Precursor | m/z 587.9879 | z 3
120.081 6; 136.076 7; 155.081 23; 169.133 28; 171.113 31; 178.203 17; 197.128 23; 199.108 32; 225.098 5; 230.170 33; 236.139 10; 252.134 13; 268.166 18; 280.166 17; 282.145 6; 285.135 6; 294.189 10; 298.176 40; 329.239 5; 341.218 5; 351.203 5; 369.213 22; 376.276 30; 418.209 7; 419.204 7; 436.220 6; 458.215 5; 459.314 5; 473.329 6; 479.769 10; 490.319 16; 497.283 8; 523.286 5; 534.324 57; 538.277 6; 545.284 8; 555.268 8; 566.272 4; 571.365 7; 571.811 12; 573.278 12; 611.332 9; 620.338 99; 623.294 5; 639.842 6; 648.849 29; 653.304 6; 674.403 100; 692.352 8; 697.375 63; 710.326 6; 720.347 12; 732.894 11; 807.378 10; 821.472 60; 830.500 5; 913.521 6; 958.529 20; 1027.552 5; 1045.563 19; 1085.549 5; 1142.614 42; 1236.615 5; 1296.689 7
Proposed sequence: TPVAPGPPSHFSPNK[TMT6plex]
Chance of being right: 0.99
Molecular formula: C78[13C]4H125N20[15N]O22
Calculated monoisotopic mass: 1760.9413 Da
Protein: E3 ubiquitin/ISG15 ligase TRIM25 (Trim25, Q61510)
Location: 393-407
Neutral mass: 1760.942 Da
Peaks accounted for: 674.403 y4+; 620.338 b7+; 697.375 y11++; 821.472 y5+; 1142.614 y8+; 298.176 b3+; 230.170 intact tag; 199.108 b2+; 171.113 a2+; 376.276 y1+; 648.849 y10++; 169.133 int. PV-CO; 155.081 int. PG; 197.128 int. PV; 369.213 b4+; 958.529 y6+; 1045.563 y7+; 268.166 int. PVA; 280.166 b3-H2O+; 490.319 y2+; 252.134 int. PGP; 571.811 y8++; 573.278 int. PGPPSH; 732.894 y12++; 294.189 y3++; 479.769 y6++; 611.332 y9-H2O++; 419.204 int. PPSH; 1296.689 y10+; 285.135 int. HF; 639.842 y10-H2O++; 120.081 immonium F; 653.304 int. PPSHFS; 282.145 int. PPS; 436.220 int. PGPPS; 351.203 b4-H2O+; 225.098 int. SH; 1027.552 y7-H2O+; 523.286 b6+; 341.218 a4+; 566.272 int. PPSHF

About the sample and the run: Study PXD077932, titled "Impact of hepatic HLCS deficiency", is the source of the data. The biological source of the sample is Mus musculus. Sample conditions: run type: fraction series; material: liver; genotype: Hlcs floxed; time: 24 h fasted; tmt mix: eGFP-injected control and iCre-injected Hlcs liver knockout; fraction: 16. Cleaved with trypsin. Fragmentation: HCD; instrument: Orbitrap Fusion Lumos.